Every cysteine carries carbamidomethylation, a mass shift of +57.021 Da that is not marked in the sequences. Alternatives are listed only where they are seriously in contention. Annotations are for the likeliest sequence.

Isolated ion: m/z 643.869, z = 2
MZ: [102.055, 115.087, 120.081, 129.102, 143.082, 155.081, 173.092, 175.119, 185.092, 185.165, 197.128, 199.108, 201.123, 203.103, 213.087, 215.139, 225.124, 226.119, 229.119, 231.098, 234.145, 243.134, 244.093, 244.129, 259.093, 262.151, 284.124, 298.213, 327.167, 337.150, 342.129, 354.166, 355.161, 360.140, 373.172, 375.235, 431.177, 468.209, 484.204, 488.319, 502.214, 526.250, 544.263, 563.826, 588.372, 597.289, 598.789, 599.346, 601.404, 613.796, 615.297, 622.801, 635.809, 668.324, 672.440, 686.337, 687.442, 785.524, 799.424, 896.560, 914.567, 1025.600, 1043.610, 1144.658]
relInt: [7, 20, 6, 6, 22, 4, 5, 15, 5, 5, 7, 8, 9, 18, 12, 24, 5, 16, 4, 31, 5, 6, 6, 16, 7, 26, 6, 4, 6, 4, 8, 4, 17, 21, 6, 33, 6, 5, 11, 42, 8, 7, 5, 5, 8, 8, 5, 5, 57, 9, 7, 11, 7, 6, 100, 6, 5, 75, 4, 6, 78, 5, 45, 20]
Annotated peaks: immonium E (102.055) | a2 (115.087) | b2 (143.082) | internal-AT-H2O (155.081) | internal-AT (173.092) | y1 (175.119) | internal-IS (201.123) | internal-TQ(deam)-CO (203.103) | internal-TQ(deam)-H2O (213.087) | internal-EL-CO (215.139) | internal-EL-H2O (225.124) | b3-H2O (226.119) | internal-TQ(deam) (231.098) | internal-EL (243.134) | b3 (244.129) | internal-Q(deam)E (259.093) | y2 (262.151) | internal-LAL (298.213) | internal-TQ(deam)E-H2O (342.129) | b4-H2O (355.161) | internal-TQ(deam)E (360.140) | b4 (373.172) | y3 (375.235) | internal-ATQ(deam)E (431.177) | b5-H2O (484.204) | y4 (488.319) | b5 (502.214) | y10-H2O 2+ (563.826) | b6-H2O (597.289) | y11-H2O 2+ (599.346) | y5 (601.404) | b6 (615.297) | b7-H2O (668.324) | y6 (672.440) | b7 (686.337) | y7 (785.524) | b8 (799.424) | y8-H2O (896.560) | y8 (914.567) | y9 (1043.610) | y10 (1144.658)
Best candidate: AATQ(deam)ELALLISR, probability 0.99
Mods: deamidation on Q4
Monoisotopic mass: 1285.7242 Da
Cleavages seen: 10 of 11
Protein: Envoplakin (EVPL, Q92817)
Location: 34-45
Organism: Homo sapiens
Precursor neutral mass: 1285.723 Da
Residues the ladder does not order: none

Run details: Sample origin: Homo sapiens. Protein cleavage by trypsin. Ion dissociation was performed by HCD.